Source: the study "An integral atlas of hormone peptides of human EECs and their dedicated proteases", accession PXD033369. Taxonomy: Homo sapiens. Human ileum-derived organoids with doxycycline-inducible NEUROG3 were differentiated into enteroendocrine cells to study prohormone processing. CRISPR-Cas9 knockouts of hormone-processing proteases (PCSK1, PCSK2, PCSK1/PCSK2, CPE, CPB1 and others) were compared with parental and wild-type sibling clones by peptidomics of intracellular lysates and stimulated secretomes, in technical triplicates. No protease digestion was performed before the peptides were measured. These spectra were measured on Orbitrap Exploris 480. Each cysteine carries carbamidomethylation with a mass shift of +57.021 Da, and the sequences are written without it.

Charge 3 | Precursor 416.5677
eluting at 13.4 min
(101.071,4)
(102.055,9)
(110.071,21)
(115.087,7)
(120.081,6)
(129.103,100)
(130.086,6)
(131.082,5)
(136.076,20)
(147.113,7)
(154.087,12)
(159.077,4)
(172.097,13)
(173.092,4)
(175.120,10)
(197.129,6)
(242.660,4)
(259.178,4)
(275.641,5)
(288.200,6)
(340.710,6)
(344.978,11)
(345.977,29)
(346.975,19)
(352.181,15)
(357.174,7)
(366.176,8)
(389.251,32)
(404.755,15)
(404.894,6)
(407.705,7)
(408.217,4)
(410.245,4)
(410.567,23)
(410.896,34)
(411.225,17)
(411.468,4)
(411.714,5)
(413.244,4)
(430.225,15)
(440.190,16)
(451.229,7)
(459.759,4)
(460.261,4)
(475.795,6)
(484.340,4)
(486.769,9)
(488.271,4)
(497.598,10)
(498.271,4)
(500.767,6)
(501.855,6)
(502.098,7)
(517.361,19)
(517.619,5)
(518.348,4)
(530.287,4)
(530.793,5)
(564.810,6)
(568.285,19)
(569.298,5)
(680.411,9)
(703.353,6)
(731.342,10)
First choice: (pyro)-QGRDKYKTLR
Confidence: 99%
Modifications: cyclisation to pyroglutamate on the N-terminus | Cleavages seen: 6 of 9 | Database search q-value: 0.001
Peak labels: y1 = 175.120, y2 = 288.200, y3 = 389.251, y4^2 = 259.178, y5 = 680.411, y5^2 = 340.710, y6^2 = 404.755, b4 = 440.190, b5 = 568.285, b6 = 731.342, b6^2 = 366.176, b7^2 = 430.225, b5-H2O^2 = 275.641, b6-H2O^2 = 357.174, a6 = 703.353, p-H2O^3 = 410.567, p-NH3^3 = 410.896, immonium Q = 101.071, immonium Y = 136.076